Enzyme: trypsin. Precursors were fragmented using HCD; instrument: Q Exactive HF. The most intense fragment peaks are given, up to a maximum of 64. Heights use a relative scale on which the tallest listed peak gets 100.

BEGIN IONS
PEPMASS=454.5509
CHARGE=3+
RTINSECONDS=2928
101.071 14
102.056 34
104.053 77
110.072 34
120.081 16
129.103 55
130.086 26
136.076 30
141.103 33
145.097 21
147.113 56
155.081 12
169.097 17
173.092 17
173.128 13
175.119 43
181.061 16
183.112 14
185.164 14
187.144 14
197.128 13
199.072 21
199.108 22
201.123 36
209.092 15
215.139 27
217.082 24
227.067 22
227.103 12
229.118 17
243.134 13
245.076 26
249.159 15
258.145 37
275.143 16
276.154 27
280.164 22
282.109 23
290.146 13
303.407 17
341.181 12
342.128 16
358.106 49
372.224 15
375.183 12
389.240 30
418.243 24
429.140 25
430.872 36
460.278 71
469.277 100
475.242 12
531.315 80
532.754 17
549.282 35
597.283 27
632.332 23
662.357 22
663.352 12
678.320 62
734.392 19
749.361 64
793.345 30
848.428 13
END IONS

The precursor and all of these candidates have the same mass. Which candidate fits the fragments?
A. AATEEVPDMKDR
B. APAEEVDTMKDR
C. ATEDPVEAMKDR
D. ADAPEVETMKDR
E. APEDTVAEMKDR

APEDTVAEMKDR, labeled E.

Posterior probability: 0.99
Labelled peaks:
- 104.053: immonium M
- 749.361: y6
- 678.320: y5
- 175.119: y1
- 430.872: y11^3+
- 549.282: y4
- 102.056: immonium E
- 141.103: a2
- 597.283: y10^2+
- 418.243: y3
- 532.754: y9^2+
- 169.097: b2
- 342.128: internal PED
- 275.143: y4^2+
- 290.146: y2
- 848.428: y7
- 475.242: y8^2+
- 375.183: y6^2+
Likely interfering peptide: EDMAALEK, 2+, precursor 453.72. Ions: y1 147.113, b2 245.076, y2 276.154, y3 389.240, y4 460.278, y5 531.315, y6 662.357